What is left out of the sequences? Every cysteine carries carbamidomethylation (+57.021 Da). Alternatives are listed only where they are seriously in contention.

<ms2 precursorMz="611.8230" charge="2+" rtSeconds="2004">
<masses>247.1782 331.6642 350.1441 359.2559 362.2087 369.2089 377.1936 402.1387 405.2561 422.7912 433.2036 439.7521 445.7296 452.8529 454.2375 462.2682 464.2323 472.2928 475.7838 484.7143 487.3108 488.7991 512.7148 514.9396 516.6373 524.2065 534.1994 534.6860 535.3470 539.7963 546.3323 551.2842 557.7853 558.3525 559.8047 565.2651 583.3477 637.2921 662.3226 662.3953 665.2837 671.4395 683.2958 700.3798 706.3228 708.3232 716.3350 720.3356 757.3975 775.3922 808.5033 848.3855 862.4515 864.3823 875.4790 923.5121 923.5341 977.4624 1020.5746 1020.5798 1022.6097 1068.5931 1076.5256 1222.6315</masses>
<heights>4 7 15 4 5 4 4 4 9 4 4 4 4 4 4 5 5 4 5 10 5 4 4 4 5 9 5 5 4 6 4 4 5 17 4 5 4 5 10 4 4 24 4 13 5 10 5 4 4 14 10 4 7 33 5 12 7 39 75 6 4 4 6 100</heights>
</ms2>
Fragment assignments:
internal PDH: 350.1441
y8(2+): 462.2682
b5-18: 534.1994
y5: 558.3525
y10-17(2+): 559.8047
a6: 637.2921
internal PDHLAQ: 662.3226
b6: 665.2837
y6: 671.4395
y7: 808.5033
b8: 864.3823
y8: 923.5341
b9: 977.4624
y9: 1020.5798
b10: 1076.5256
parent: 1222.6315
Match: SDPDHLAQLVK [99%]
PTMs: none | Elemental formula: C53H87N15O18 | Calculated monoisotopic mass: 1221.6354 Da | Error: -3.2 ppm | Intensity explained: 47% | Backbone bonds with an ion: 8 of 10 | Source protein: Unconventional myosin-VI (MYO6, E1BPK6) | Position in protein: 772-782

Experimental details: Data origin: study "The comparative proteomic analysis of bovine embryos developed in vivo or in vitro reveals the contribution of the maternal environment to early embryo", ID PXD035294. Sample: Bos taurus. The protease here was trypsin. Measured on timsTOF.